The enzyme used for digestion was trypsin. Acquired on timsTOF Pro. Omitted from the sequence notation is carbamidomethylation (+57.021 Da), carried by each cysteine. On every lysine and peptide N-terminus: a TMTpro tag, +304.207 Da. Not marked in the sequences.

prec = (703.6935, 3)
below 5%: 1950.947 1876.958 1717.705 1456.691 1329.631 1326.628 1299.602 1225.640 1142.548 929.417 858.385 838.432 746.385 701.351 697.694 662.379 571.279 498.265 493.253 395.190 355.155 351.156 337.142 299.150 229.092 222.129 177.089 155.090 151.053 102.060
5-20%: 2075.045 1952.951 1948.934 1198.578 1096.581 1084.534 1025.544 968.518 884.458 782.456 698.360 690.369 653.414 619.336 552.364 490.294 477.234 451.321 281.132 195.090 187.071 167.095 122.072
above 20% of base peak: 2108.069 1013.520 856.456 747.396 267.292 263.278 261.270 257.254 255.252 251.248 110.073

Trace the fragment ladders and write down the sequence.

Neutral mass 2108.059 Da (precursor m/z 703.6935, 3+).

Stepping through the y ions from the C-terminus, beginning from water plus a proton (19.018):
y1 451.321: +432.303 = K(+304.21)
y2 552.364: +101.043 = T
y3 653.414: +101.050 = T
y4 782.456: +129.042 = E
y? 968.518: +186.062 = a gap consistent with W, or A + D, or E + G
y? 1025.544: +57.026 = G
y? 1096.581: +71.037 = A
y? 1225.640: +129.059 = E
What remains between the final y ion and the whole peptide (MH+)? 883.43 = an unassigned stretch

b series, reading in from the N-terminus, initial value a proton (1.007):
b2 490.294: +489.287 = a gap consistent with A + N, or G + Q, after taking off the terminal +304.21
b3 619.336: +129.042 = E
b4 690.369: +71.033 = A
b5 747.396: +57.027 = G
b6 884.458: +137.062 = H
b8 1084.534: +200.076 = a gap consistent with A + E
b? 1198.578: +114.044 = a gap consistent with N, or G + G

b 1198.578 plus y 968.518 differs from the neutral mass plus two protons by 57.02 = G
b 1198.578 plus y 782.456 differs from the neutral mass plus two protons by 129.04 = E

Result: {489.287}EAGHEAGGEETTK, incomplete where a mass is shown.

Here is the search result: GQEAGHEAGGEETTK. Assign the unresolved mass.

- [+304.2071]-GQ: calculated 489.287, observed 489.287
Calculated mass 2108.063 Da; observed 2108.059 Da.

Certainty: 99%
Peak labels: 110.073 immonium H, 451.321 y1+, 490.294 b2+, 552.364 y2+, 571.279 b9++, 619.336 b3+, 653.414 y3+, 662.379 a4+, 690.369 b4+, 697.694 p-H2O+++, 701.351 y11-H2O++, 747.396 b5+, 782.456 y4+, 856.456 a6+, 884.458 b6+, 968.518 y6+, 1025.544 y7+, 1084.534 b8+, 1096.581 y8+, 1198.578 b10+, 1225.640 y9+